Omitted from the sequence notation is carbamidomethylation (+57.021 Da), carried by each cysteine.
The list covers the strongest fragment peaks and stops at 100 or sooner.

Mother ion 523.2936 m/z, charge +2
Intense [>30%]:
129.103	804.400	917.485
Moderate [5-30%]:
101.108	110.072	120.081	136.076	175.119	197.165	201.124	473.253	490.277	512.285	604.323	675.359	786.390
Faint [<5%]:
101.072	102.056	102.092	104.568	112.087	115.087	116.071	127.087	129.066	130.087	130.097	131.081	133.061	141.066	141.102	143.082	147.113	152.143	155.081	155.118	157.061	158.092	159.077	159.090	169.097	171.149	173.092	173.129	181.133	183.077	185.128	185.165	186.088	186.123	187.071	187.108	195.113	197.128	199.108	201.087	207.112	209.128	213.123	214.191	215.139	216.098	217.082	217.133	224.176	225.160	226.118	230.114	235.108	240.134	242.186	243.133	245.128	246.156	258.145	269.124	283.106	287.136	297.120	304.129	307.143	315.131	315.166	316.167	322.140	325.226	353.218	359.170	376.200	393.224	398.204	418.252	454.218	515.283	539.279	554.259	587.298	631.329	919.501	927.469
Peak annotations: 175.119 = y1, 246.156 = y2, 393.224 = y3, 490.277 = y4, 604.323 = y5, 675.359 = y6, 804.400 = y7, 917.485 = y8, 242.186 = b2, 158.092 = y1-NH3, 376.200 = y3-NH3, 473.253 = y4-NH3, 587.298 = y5-NH3, 786.390 = y7-H2O, 224.176 = b2-H2O, 225.160 = b2-NH3, 353.218 = b3-H2O, 213.123 = b4-NH3 2+, 539.279 = b5-NH3, 101.108 = a1, 214.191 = a2, 173.092 = int EA-CO, 183.077 = int EA-H2O, 186.088 = int AN, 201.087 = int EA, 215.139 = int IE-CO, 217.133 = int PF-CO, 243.133 = int IE, 245.128 = int PF, 297.120 = int EAN-H2O, 315.131 = int EAN, 316.167 = int PFA, 359.170 = int NPF, 102.056 = Imm-E, 112.087 = Imm-R-NH3, 120.081 = Imm-F
Putative peptide: KIEANPFAR, almost certain
Mods: none
Formula: C47H76N14O13
Precursor error: +1.0 ppm
Matched intensity: 50%
Backbone bonds with an ion: 8 of 8
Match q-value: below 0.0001
Protein's organism: Bordetella bronchiseptica
Precursor neutral mass: 1044.573 Da
Order not shown by the fragments: none

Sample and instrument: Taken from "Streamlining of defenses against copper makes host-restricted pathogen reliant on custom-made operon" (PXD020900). Derived from Bordetella bronchiseptica. Sample conditions: material: cells; medium: Stainer-Scholte medium. Enzymatic digestion was performed using trypsin. The instrument in this experiment was Q Exactive.